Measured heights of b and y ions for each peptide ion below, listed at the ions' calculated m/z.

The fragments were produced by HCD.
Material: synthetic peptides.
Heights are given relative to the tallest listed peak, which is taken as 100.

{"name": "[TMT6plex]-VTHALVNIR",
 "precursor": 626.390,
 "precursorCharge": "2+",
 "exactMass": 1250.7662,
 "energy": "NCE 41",
 "peakList": [[319.69,100,"b4²⁺"],[175.12,89,"y1"],[638.38,47,"b4"],[329.24,43,"b1"],[923.54,40,"y8"],[567.35,39,"b3"],[430.29,30,"b2"],[685.44,30,"y6"],[751.47,24,"b5"],[822.49,23,"y7"],[288.20,18,"y2"],[482.79,12,"b7²⁺"],[614.40,12,"y5"],[501.31,11,"y4"],[850.53,10,"b6"],[402.25,8,"y3"],[425.77,6,"b6²⁺"]]}

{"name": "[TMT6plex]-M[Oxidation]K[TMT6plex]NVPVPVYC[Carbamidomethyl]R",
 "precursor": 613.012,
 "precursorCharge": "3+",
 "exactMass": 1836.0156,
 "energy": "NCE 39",
 "peakList": [[694.33,100,"y5"],[890.46,94,"y7"],[175.12,82,"y1"],[474.29,46,"b4²⁺"],[424.76,34,"b3²⁺"],[572.35,31,"b6²⁺"],[730.92,20,"y10²⁺"],[498.21,19,"y3"],[347.67,15,"y5²⁺"],[335.15,10,"y2"],[793.40,10,"y6"],[597.28,8,"y4"],[1103.57,8,"y9"],[522.82,6,"b5²⁺"],[989.52,6,"y8"],[670.41,5,"b8²⁺"],[377.21,4,"b1"],[367.74,2,"b2²⁺"],[947.57,2,"b4"]]}

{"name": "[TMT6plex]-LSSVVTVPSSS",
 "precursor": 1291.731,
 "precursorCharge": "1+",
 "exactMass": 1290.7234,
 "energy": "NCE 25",
 "peakList": [[915.57,100,"b7"],[816.50,37,"b6"],[715.46,29,"b5"],[616.39,15,"b4"],[343.25,3,"b1"],[377.17,3,"y4"],[517.32,3,"b3"],[1186.69,3,"b10"],[430.29,2,"b2"],[1099.66,2,"b9"]]}